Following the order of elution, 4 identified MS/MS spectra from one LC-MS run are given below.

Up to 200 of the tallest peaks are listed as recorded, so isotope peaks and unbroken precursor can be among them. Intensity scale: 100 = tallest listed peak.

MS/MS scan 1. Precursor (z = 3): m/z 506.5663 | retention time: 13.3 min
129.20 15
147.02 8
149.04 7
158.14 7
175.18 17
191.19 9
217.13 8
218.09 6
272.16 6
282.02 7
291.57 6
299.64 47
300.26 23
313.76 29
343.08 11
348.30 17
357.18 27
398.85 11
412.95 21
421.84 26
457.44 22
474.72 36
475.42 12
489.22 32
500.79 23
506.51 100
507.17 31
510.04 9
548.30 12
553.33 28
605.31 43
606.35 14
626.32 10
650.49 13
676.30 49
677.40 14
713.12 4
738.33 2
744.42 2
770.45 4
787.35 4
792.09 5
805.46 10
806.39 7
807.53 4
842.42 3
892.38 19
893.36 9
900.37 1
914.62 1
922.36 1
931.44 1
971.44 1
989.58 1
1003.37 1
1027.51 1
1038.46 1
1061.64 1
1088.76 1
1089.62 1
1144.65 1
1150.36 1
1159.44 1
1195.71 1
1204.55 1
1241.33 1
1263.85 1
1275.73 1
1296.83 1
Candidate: GRFAGHSEAGGGSGDR 99%
Modified residues: none
Monoisotopic mass: 1516.6767 Da
Precursor error: +0.2 ppm
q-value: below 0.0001
Source protein: Serine/threonine-protein kinase PAK 4 (PAK4, O96013)
Fragment matches: 158.14 (y1-NH3); 175.18 (y1); 272.16 (y2-H2O); 313.76 (b6++); 357.18 (b7++); 412.95 (b8-H2O++); 421.84 (b8++); 457.44 (b9++); 489.22 (b5); 500.79 (prec-H2O+++); 548.30 (y6); 605.31 (y7); 606.35 (y7 M+1); 626.32 (b6); 676.30 (y8); 677.40 (y8 M+1); 787.35 (y9-H2O); 805.46 (y9); 842.42 (b8); 892.38 (y10); 893.36 (y10 M+1); 1027.51 (b11)

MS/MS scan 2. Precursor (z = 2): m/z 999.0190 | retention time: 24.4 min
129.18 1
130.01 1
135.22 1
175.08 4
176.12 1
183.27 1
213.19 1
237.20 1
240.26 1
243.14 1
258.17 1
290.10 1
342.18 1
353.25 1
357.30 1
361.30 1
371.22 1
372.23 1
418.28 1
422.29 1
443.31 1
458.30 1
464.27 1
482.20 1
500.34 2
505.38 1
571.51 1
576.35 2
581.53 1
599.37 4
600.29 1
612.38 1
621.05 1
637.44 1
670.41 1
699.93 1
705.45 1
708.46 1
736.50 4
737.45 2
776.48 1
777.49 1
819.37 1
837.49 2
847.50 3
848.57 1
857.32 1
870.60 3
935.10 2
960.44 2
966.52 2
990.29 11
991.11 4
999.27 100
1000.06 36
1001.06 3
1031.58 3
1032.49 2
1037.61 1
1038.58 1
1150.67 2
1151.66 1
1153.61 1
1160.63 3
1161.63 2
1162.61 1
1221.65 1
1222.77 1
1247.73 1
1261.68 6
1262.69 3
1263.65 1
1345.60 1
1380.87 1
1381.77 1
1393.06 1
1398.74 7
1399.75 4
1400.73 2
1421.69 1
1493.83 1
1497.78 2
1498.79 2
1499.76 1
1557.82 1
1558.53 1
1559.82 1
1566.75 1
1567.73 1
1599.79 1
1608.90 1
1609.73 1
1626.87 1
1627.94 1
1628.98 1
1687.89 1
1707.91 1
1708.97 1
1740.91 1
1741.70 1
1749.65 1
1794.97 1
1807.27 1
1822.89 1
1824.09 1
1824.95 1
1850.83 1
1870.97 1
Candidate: KELEVHTEALAAEASKDR 99%
Modified residues: none
Monoisotopic mass: 1996.0225 Da
Precursor error: +0.5 ppm
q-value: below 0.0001
Source protein: Serine/threonine-protein kinase MRCK alpha (CDC42BPA, Q5VT25)
Fragment matches: 175.08 (y1); 240.26 (b2-H2O); 258.17 (b2); 290.10 (y2); 353.25 (b3-H2O); 371.22 (b3); 418.28 (y3); 482.20 (b4-H2O); 500.34 (b4); 505.38 (y4); 571.51 (a5); 576.35 (y5); 599.37 (b5); 600.29 (b5 M+1); 699.93 (y13++); 705.45 (y6); 708.46 (a6); 736.50 (b6); 737.45 (b6 M+1); 776.48 (y7); 777.49 (y7 M+1); 819.37 (b7-H2O); 837.49 (b7); 847.50 (y8); 848.57 (y8 M+1); 870.60 (y16++); 935.10 (y17++); 960.44 (y9); 966.52 (b8); 990.29 (prec-H2O++); 1031.58 (y10); 1032.49 (y10 M+1); 1037.61 (b9); 1038.58 (b9 M+1); 1150.67 (b10); 1151.66 (b10 M+1); 1160.63 (y11); 1161.63 (y11 M+1); 1221.65 (b11); 1222.77 (b11 M+1); 1261.68 (y12); 1262.69 (y12 M+1); 1380.87 (y13-H2O); 1381.77 (y13-H2O M+1); 1398.74 (y13); 1399.75 (y13 M+1); 1421.69 (b13); 1497.78 (y14); 1608.90 (y15-H2O); 1626.87 (y15); 1707.91 (b16); 1708.97 (b16 M+1); 1822.89 (b17); 1824.09 (b17 M+1)

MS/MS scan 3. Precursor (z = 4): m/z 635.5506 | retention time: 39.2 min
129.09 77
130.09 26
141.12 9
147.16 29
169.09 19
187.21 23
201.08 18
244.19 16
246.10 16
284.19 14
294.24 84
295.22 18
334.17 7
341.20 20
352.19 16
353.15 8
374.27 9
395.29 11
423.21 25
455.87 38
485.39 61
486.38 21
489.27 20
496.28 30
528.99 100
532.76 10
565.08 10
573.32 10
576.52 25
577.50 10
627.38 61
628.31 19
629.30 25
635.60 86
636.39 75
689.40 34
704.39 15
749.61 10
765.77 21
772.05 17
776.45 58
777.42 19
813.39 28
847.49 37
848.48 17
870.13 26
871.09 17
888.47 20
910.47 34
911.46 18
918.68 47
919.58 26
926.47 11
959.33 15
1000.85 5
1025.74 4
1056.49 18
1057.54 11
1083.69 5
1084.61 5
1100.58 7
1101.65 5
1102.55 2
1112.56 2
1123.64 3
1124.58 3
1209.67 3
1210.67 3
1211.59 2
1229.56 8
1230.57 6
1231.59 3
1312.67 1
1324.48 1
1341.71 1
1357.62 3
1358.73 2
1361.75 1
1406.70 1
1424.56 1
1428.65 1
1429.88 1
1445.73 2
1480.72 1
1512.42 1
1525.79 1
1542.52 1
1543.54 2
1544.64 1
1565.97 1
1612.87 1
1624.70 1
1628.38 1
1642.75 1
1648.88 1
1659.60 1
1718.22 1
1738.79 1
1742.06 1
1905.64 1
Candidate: MNKDSKPPGNLKECSPWMSDFK 90%
Source protein: DNA-dependent protein kinase catalytic subunit (PRKDC, P78527)
Fragment matches: 129.09 (y1-H2O); 147.16 (y1); 246.10 (b2); 294.24 (y2); 374.27 (b3); 395.29 (b11+++); 455.87 (y7++); 489.27 (b4); 496.28 (y4); 528.99 (y13+++); 576.52 (b16+++); 627.38 (y5); 628.31 (y5 M+1); 704.39 (b6); 749.61 (b20+++); 765.77 (y20+++); 772.05 (b14++); 813.39 (y6); 870.13 (y15++); 910.47 (y7); 911.46 (y7 M+1); 918.68 (y16++); 1083.69 (y19++); 1100.58 (y9); 1101.65 (y9 M+1); 1123.64 (b20++); 1229.56 (y10); 1230.57 (y10 M+1); 1357.62 (y11); 1358.73 (y11 M+1); 1738.79 (y15)

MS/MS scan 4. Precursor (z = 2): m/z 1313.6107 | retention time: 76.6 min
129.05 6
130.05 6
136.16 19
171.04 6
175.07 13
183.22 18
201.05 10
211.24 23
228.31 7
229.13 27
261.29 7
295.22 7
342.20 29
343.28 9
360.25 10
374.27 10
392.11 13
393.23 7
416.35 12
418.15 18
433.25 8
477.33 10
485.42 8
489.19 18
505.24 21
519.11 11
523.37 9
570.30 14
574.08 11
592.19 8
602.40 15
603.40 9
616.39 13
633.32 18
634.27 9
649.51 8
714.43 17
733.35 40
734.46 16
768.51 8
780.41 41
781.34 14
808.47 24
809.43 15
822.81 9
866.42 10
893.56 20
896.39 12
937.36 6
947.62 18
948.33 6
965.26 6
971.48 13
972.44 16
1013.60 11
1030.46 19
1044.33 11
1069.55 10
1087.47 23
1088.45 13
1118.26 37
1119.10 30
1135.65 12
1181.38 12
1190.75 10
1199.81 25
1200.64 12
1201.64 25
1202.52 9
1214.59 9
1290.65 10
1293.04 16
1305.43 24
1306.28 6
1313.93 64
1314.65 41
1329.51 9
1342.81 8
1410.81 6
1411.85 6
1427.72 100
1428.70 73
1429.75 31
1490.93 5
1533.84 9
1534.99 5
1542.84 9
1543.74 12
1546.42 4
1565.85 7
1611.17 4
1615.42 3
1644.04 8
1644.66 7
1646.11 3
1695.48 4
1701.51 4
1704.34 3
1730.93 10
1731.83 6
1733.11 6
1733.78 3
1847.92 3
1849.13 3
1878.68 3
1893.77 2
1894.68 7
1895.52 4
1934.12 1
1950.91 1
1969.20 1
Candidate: VEYPIMYSTDPENGHIFNCIQR 90%
Source protein: Glutathione S-transferase 3, mitochondrial (MGST3, O14880)
Fragment matches: 136.16 (Y immonium); 175.07 (y1); 201.05 (a2); 211.24 (b2-H2O); 229.13 (b2); 374.27 (b3-H2O); 392.11 (b3); 416.35 (y3); 489.19 (b4); 602.40 (b5); 616.39 (y5-NH3); 633.32 (y5); 634.27 (y5 M+1); 714.43 (y12++); 733.35 (b6); 734.46 (b6 M+1); 780.41 (y6); 781.34 (y6 M+1); 893.56 (y7); 896.39 (b7); 947.62 (y16++); 1030.46 (y8); 1069.55 (y9-H2O or y18++); 1087.47 (y9); 1088.45 (y9 M+1); 1118.26 (y19++); 1190.75 (y20-H2O++); 1199.81 (y20++); 1201.64 (y10); 1202.52 (y10 M+1); 1410.81 (y12-NH3); 1411.85 (y12-NH3 M+1); 1427.72 (y12); 1428.70 (y12 M+1); 1542.84 (y13); 1730.93 (y15); 1731.83 (y15 M+1); 1733.78 (b15); 1893.77 (y16)

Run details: The sample originates from Homo sapiens. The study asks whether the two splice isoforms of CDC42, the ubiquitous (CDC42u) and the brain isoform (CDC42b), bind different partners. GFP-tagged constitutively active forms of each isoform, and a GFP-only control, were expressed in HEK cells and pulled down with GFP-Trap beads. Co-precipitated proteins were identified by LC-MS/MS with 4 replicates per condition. Recorded for this sample: strain: HEK; material: cell lysate; extract: GFP-Trap immunoprecipitation, on-bead trypsin/LysC digest; time: 2 days after transfection. Protein digestion was performed with trypsin. Recorded with HCD fragmentation (instrument: Orbitrap Fusion). Low-resolution MS/MS; allow 0.5 m/z on fragment masses.